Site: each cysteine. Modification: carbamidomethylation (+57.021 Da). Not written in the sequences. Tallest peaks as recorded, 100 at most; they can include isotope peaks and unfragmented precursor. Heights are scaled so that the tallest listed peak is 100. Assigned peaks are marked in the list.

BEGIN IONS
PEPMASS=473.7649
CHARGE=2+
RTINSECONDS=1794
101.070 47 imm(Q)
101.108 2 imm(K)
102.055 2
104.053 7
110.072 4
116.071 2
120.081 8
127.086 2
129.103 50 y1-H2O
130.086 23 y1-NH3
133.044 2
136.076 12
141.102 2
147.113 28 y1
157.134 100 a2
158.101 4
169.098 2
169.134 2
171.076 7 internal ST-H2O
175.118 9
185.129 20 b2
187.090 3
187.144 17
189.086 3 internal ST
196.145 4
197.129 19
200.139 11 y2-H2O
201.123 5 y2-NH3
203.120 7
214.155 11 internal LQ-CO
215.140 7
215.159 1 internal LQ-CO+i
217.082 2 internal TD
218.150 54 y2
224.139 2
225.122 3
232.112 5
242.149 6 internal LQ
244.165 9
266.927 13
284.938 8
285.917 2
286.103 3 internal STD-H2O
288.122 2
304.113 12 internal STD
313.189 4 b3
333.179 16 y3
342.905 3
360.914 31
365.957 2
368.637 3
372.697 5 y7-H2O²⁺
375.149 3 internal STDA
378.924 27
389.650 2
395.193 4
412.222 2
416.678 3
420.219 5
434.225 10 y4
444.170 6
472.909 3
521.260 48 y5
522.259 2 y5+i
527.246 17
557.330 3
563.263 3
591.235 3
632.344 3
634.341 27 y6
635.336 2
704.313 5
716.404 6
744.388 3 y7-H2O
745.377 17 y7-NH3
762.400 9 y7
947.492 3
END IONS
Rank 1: ALQLSTDAK
Chance of being right: 0.99
Modified residues: none; Calculated mass: 945.5131 Da; Explained intensity: 64%; Cleavages seen: 7 of 8; Protein match: Universal bacterial protein YeaZ (yeaZ, A0A0B7GSZ8); Observed mass: 945.515 Da; Residues the ladder does not order: A1-L2

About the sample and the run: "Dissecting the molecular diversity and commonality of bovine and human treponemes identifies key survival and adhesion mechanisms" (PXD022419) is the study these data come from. Recorded for this sample: material: cell pellet. Peptides were produced with trypsin as the protease. Instrument = Q Exactive.